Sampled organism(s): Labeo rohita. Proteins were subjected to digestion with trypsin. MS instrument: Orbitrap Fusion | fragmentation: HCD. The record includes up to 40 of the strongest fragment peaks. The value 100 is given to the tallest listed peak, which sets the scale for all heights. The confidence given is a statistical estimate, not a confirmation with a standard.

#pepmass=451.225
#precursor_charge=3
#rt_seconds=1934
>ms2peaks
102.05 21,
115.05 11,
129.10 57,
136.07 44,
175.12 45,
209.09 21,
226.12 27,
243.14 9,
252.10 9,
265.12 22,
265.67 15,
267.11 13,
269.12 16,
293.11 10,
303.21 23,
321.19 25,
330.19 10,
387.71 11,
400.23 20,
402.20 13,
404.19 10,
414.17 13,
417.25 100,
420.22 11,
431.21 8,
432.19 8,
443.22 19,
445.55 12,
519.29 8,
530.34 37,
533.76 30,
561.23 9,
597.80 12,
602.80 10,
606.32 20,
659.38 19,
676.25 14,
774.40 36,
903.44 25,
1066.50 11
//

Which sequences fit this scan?
(carb)-NKYEDEINKR
Est. probability: 90%

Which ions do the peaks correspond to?
102.05 (imm. E), 136.07 (imm. Y), 175.12 (y1), 243.14 (int. NK), 265.12 (int. YE-CO), 265.67 (y4^2), 269.12 (b2-NH3), 293.11 (int. YE), 303.21 (y2), 321.19 (y5-H2O^2), 330.19 (y5^2), 387.71 (y6^2), 400.23 (y3-NH3), 417.25 (y3), 432.19 (b3-NH3), 443.22 (y7-H2O^2), 445.55 (precursor-NH3^3), 530.34 (y4), 533.76 (y8^2), 561.23 (b4-NH3), 597.80 (y9^2), 659.38 (y5), 676.25 (b5-NH3), 774.40 (y6), 903.44 (y7), 1066.50 (y8)